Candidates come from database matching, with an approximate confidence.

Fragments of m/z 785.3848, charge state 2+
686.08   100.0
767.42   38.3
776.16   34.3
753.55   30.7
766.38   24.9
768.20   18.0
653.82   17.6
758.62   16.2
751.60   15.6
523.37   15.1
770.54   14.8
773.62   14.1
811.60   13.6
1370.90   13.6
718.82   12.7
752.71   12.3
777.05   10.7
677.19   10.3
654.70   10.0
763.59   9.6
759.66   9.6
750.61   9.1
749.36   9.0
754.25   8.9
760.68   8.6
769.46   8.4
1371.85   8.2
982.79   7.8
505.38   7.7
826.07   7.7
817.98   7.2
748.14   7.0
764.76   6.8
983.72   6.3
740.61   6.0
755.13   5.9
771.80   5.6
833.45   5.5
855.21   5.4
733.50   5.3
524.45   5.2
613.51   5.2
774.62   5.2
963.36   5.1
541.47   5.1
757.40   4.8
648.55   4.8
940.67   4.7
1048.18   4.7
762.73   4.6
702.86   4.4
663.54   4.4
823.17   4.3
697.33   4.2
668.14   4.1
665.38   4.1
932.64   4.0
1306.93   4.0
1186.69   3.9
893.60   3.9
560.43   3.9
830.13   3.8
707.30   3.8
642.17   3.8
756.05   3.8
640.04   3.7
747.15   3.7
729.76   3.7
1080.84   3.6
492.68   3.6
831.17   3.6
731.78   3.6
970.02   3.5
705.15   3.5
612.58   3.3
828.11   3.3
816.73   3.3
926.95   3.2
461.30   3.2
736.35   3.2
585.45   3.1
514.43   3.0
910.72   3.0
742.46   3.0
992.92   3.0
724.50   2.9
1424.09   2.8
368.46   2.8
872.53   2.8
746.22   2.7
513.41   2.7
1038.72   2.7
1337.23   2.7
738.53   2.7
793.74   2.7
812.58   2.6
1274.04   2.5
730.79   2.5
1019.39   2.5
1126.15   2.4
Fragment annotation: 653.82 is y6, 724.50 is y7 +A, 811.60 is y8 +S, 910.72 is y9 +V, 1186.69 is y11 +M(ox)E, 1370.90 is y13 +PS, 686.08 is y13^2+, 677.19 is y13-H2O^2+, 513.41 is b5-H2O, 514.43 is b5-NH3, 776.16 is parent-H2O^2+, 812.58 is y8 isotope, 1371.85 is y13 isotope
Call: AKPSM(ox)EVSANFGTSK (prob. 95%)
Modifications: oxidation on M5 | Monoisotopic mass: 1568.7505 Da | Precursor error: +2.9 ppm | Backbone bonds with an ion: 6 of 14 | Neutral mass: 1568.755 Da | Order not fixed by the main ion series: A1-K2, P3-S4, M5-E6, N10-K15

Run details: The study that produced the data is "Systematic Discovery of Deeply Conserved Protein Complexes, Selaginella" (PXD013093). Species of origin: Selaginella moellendorffii. Sample conditions: run type: fraction series; material: green tissue; extract: native protein extract, size exclusion chromatography; fraction: SEC fraction 05. Protein digestion was performed with trypsin. Measurements were performed with Orbitrap Fusion Lumos as the instrument. Fragment tolerance: 0.5 m/z.